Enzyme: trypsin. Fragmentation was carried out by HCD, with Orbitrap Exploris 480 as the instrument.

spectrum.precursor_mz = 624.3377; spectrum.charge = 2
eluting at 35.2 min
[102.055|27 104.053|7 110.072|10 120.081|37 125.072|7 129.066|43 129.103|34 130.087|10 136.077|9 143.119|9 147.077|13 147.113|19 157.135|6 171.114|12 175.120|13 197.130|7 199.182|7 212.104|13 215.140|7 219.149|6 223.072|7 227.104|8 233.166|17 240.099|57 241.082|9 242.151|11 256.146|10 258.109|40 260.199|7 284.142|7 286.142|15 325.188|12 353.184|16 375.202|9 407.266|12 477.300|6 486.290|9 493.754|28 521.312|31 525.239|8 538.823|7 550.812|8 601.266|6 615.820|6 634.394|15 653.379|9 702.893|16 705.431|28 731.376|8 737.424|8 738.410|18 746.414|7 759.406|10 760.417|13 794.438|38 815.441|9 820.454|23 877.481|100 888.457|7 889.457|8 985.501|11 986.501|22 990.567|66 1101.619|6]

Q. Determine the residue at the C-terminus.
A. Residue: lysine (K).

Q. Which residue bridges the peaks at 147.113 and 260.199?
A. A difference of 113.086 is observed; it matches leucine or isoleucine (L/I), residue mass 113.084.

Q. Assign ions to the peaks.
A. 877.481 = y_8; 990.567 = y_9; 240.099 = b_2-18; 258.109 = b_2; 120.081 = immonium F; 129.103 = y_1-18; 521.312 = y_4; 705.431 = y_6; 102.055 = a_1; 820.454 = y_7; 147.113 = y_1; 353.184 = b_3-18; 634.394 = y_5; 286.142 = int LGD; 171.114 = int LG; 407.266 = y_3; 242.151 = int QL; 130.087 = y_1-17; 241.082 = b_2-17; 375.202 = int INF; 143.119 = int LG-28; 550.812 = y_10-18^2; 260.199 = y_2; 615.820 = parent-17^2

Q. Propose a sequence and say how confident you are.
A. EQLGDAINFLK
Posterior probability: 99%

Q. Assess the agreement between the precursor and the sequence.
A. Error +4.1 ppm vs. calculated m/z 624.3352.

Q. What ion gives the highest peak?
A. mz=877.481; ion=y_8; description=the last 8 residues (GDAINFLK), charge 1+

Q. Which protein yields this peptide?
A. Elongation factor P (efp, A0A1M6GIG3, Desulfofundulus thermosubterraneus), residues 96 to 106.